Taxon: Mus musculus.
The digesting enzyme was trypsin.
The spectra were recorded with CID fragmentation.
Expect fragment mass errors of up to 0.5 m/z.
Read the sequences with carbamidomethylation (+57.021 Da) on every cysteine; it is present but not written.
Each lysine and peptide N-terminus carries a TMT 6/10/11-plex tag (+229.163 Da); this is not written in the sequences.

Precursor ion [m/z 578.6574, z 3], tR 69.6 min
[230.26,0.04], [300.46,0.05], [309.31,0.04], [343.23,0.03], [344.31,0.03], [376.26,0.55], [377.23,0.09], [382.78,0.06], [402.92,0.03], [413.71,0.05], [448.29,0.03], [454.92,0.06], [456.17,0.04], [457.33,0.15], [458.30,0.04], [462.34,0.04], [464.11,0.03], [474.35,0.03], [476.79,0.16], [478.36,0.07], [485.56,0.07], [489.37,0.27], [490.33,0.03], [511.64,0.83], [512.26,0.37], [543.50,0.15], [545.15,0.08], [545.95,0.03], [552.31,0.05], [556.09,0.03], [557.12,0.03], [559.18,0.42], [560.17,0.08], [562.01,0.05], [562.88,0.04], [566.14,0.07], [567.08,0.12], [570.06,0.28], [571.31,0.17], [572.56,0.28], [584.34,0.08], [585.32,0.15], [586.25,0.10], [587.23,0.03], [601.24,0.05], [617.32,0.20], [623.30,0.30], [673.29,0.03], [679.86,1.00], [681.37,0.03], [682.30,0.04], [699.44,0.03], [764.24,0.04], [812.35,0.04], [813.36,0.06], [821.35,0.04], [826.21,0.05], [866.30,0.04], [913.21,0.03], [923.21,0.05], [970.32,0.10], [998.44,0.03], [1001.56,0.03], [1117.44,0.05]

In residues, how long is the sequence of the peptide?
It contains 12 residues.

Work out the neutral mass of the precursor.
Subtract 1.00728 from the m/z and multiply the result by 3: 1732.950 Da.

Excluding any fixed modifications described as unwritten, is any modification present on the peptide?
The answer is no.

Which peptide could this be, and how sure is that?
GQEGPQSGFQLK, probability 99%

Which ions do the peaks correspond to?
679.86 is b11++ | 376.26 is y1+ | 559.18 is b9++ | 623.30 is b10++ | 572.56 is precursor-H2O+++ | 489.37 is y2+ | 617.32 is y3+ | 476.79 is b8-H2O++ | 457.33 is b7++ | 567.08 is y8++ | 970.32 is b8+ | 377.23 is y1+ iso1 | 584.34 is b4-NH3+ | 454.92 is y6++ | 601.24 is b4+ | 413.71 is b6++ | 1117.44 is b9+ | 821.35 is y5+ | 681.37 is b5-NH3+ | 490.33 is y2+ iso1

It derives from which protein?
480-kDa ankyrinG (Ank3, W6PPR4), residues 2691 to 2702.